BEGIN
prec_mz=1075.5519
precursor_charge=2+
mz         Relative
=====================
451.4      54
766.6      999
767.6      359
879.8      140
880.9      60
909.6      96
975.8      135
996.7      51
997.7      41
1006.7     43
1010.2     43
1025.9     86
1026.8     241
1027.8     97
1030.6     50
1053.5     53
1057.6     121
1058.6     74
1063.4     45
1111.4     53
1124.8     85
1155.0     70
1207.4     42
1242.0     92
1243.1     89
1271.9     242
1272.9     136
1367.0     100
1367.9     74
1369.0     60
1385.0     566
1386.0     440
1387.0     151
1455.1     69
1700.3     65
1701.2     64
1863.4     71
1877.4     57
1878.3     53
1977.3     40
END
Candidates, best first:
- DLQYEFLSQFLPAFYIR	90%
Molecular formula: C105H148N22O27; Calculated mass: 2149.0884 Da; Precursor mass error: +0.4 ppm; Matched intensity: 77%; Bonds covered: 7 of 16; Observed mass: 2149.089 Da; Residues the ladder does not order: D1-L7, P12-F14, I16-R17
Marked peaks: 451.4 = y3+; 766.6 = y6+; 879.8 = y7+; 1026.8 = y8+; 1155.0 = y9+; 1242.0 = y10+; 909.6 = b7+; 996.7 = b8+; 1124.8 = b9+; 1271.9 = b10+; 1385.0 = b11+; 1700.3 = b14+; 1863.4 = b15+; 1367.0 = b11-H2O+; 767.6 = y6+ M+1; 880.9 = y7+ M+1; 997.7 = b8+ M+1; 1027.8 = y8+ M+1; 1243.1 = y10+ M+1; 1272.9 = b10+ M+1; 1386.0 = b11+ M+1; 1701.2 = b14+ M+1

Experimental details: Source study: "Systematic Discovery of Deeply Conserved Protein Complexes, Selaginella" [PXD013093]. The sample was obtained from Selaginella moellendorffii. Sample conditions: run type: fraction series; material: green tissue; extract: native protein extract, size exclusion chromatography; fraction: SEC fraction 23. The protein sample was treated with trypsin for digestion. Data were collected on Orbitrap Fusion Lumos. Expect fragment mass errors of up to 0.5 m/z.